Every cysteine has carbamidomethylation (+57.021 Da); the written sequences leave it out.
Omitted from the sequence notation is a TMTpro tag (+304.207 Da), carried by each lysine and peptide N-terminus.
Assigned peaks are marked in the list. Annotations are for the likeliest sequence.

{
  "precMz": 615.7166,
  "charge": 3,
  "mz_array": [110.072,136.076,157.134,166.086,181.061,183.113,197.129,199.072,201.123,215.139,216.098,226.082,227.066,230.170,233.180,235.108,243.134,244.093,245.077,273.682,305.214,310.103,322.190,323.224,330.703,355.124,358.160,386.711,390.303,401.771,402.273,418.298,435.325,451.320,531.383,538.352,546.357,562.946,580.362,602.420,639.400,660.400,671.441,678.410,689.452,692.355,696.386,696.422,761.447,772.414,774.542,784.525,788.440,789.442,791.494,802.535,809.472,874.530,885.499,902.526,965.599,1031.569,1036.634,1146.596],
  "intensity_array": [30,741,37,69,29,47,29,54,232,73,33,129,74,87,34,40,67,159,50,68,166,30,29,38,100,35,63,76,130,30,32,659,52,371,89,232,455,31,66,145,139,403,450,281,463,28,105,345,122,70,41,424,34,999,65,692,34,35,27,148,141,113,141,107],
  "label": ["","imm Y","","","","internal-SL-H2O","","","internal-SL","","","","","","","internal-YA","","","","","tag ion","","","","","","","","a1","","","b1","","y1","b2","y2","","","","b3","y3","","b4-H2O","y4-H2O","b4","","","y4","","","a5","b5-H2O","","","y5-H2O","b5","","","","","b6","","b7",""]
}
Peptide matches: {"ILASLYALGTSK": "99%"}
Modifications: only the fixed ones
Calculated mass: 1844.1268 Da
Matched intensity: 58%
Bonds covered: 11 of 11
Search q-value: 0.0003
Protein: Ryanodine receptor 2 (RYR2, A0A9F5IKN2)
Protein positions: 3051-3062
Neutral mass: 1844.128 Da
Order not fixed by the main ion series: none

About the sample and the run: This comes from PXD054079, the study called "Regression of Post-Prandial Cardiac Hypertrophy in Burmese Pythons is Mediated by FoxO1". Sample: Python bivittatus. Conditions of this sample: material: heart ventricle tissue; mixed: pooled feeding timepoints (TMT multiplex). Enzymatic digestion was performed using trypsin. MS instrument: Q Exactive HF-X. Charge deconvolution was applied to those fragments whose charge was readable.